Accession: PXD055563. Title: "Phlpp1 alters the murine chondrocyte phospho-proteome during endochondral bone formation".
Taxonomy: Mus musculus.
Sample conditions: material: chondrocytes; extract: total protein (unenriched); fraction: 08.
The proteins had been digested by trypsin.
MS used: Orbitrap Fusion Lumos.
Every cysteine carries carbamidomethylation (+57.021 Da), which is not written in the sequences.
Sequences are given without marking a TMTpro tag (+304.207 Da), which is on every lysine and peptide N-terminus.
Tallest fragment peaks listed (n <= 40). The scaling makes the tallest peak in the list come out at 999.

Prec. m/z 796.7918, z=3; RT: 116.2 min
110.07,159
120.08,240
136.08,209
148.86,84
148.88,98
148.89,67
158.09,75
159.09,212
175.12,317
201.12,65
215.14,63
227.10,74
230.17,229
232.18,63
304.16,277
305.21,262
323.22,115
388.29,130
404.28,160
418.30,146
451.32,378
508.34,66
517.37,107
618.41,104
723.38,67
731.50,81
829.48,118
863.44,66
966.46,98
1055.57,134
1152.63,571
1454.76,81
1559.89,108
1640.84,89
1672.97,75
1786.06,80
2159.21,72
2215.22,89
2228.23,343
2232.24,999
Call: VITLWYRPPELLLGEER
Reliability: confident
Other contenders: none in contention
Modifications: only the fixed ones
Monoisotopic mass: 2387.3538 Da
Precursor mass error: -0.1 ppm
Backbone bonds with an ion: 11 of 16
Observed mass: 2387.354 Da
Fragment assignments: 175.12 y1, 304.16 y2, 829.48 y7, 1055.57 y9, 1152.63 y10, 404.28 b1, 517.37 b2, 618.41 b3, 731.50 b4, 1559.89 b10, 1672.97 b11, 1786.06 b12, 158.09 y1-NH3, 1454.76 y12-NH3, 1640.84 y13-NH3, 215.14 int(IT), 227.10 int(PE), 136.08 Imm-Y, 159.09 Imm-W, 305.21 whole tag